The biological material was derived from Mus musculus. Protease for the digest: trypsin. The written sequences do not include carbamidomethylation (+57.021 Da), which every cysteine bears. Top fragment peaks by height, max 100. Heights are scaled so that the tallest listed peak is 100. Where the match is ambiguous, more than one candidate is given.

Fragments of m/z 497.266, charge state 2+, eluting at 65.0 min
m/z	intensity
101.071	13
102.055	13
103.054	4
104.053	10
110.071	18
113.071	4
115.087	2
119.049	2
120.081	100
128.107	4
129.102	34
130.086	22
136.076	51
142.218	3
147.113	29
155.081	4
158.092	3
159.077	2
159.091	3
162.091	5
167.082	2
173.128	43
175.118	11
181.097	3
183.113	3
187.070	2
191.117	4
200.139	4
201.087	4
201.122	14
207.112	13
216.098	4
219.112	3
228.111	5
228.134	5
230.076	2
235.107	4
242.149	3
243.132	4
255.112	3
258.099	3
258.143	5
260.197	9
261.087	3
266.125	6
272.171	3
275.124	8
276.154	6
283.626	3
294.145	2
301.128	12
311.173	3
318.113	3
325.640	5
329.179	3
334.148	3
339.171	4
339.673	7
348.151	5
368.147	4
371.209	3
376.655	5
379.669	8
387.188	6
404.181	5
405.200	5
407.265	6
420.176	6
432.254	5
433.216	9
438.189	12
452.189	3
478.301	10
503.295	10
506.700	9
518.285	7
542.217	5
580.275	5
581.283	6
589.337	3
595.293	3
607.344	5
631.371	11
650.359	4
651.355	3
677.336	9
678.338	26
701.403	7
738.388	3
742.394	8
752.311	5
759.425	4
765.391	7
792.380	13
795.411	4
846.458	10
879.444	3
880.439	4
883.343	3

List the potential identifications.
FSQLLEEK, very strong

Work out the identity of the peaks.
120.081  Imm-F
129.102  y_1-H2O
147.113  y_1
130.086  y_1-NH3
101.071  Imm-Q
102.055  Imm-E
207.112  a_2
631.371  y_5
846.458  y_7
742.394  y_6-NH3
518.285  y_4
387.188  y_3-H2O
276.154  y_2
405.200  y_3
258.143  y_2-H2O
759.425  y_6
235.107  b_2
589.337  b_5
371.209  y_6-H2O++
Likely also present: YHHQEGMEAFLK (3+), giving y_2 260.197, b_2 301.128, y_3 407.265, b_3 438.189, y_4 478.301, y_5 607.344, y_6 738.388, b_6 752.311, y_7 795.411